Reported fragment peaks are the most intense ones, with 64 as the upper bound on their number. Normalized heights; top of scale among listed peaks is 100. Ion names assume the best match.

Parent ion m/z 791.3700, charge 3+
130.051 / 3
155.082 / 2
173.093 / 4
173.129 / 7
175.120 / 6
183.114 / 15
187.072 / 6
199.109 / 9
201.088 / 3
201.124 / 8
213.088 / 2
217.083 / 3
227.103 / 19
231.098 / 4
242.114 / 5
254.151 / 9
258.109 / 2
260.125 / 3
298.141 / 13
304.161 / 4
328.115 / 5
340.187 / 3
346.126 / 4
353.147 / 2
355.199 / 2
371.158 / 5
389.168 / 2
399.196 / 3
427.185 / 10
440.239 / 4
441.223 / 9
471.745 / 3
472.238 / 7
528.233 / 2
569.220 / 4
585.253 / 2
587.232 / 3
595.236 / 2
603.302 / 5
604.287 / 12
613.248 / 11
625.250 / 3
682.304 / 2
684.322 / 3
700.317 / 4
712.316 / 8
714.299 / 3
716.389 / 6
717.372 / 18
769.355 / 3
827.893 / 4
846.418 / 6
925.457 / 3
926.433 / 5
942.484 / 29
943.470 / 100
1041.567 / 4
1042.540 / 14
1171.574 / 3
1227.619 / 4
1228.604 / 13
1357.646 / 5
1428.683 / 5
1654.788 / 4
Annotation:
y1 +R: 175.12
y2 +Q[Deamidated]: 304.16
y3 +H: 441.22
y4 +Y: 604.29
y5 +L: 717.37
y6 +E: 846.42
y7 +P: 943.47
y7(2+): 472.24
y8 +V: 1042.54
y9 +E: 1171.57
y10 +G: 1228.60
y11 +E: 1357.65
y12 +A: 1428.68
y14 +PE: 1654.79
y14(2+): 827.89
b2 +IS: 201.12
y7-H2O: 925.46
y7-NH3: 926.43
b2-H2O: 183.11
b3-H2O: 254.15
b4-H2O: 355.20
b7-H2O: 700.32
a2: 173.13
int AT-H2O: 155.08
int AT: 173.09
int EG: 187.07
int TP: 199.11
int EA: 201.09
int TE-H2O: 213.09
int DT: 217.08
int PE: 227.10
int TE: 231.10
int SAT-H2O: 242.11
int AEG: 258.11
int SAT: 260.13
int PEA: 298.14
int TED-H2O: 328.12
int PEL: 340.19
int TED: 346.13
int SATE: 389.17
int PEAE: 427.19
int PEAEGE: 613.25
int PELYHQ[Deamidated]: 769.36
Peptide matches:
#1 ISATEDTPEAEGEVPELYHQ[Deamidated]R | 99%
PTMs: deamidation on Q20; Calculated monoisotopic mass: 2371.0816 Da; Matched intensity: 79%; Protein match: KIF-binding protein (KIFBP, Q96EK5); Organism: Homo sapiens; Observed mass: 2371.088 Da; Order not shown by the fragments: I1-S2, A3-T7, P8-E9

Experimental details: Sample source (organism): Homo sapiens. Peptides were produced with trypsin as the protease. Which fragmentation method? HCD.